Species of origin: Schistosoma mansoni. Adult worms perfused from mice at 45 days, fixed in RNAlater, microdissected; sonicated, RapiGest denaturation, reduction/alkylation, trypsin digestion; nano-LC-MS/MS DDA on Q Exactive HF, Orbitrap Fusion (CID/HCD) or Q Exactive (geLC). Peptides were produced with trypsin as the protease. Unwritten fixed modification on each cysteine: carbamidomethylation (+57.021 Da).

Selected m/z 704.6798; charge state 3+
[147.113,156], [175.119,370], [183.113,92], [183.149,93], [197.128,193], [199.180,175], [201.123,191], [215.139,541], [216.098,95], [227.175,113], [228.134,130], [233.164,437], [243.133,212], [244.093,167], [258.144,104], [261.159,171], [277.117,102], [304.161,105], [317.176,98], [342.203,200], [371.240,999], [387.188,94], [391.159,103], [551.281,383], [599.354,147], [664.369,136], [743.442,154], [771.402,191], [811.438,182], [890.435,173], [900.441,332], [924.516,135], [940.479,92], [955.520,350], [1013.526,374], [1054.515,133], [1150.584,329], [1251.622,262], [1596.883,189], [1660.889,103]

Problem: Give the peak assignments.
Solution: 175.119 [y(1)]; 371.240 [y(3)]; 599.354 [y(5)]; 771.402 [y(7)]; 900.441 [y(8)]; 1013.526 [y(9)]; 1150.584 [y(10)]; 1251.622 [y(11)]; 261.159 [b(2)]; 233.164 [a(2)]; 197.128 [PV internal]; 215.139 [IT internal]; 216.098 [EN-CO internal]; 244.093 [EN internal]; 277.117 [FE internal]; 391.159 [FEN internal]

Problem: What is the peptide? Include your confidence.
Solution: LFENEDITHIEGDIDPVR (prob. 99%)
Likely also present: EILNEFIFQEK (2+, m/z 705.37): 147.113 [y(1)]; 243.133 [b(2)]; 551.281 [y(4)]; 664.369 [y(5)]; 811.438 [y(6)]; 940.479 [y(7)]; 1054.515 [y(8)]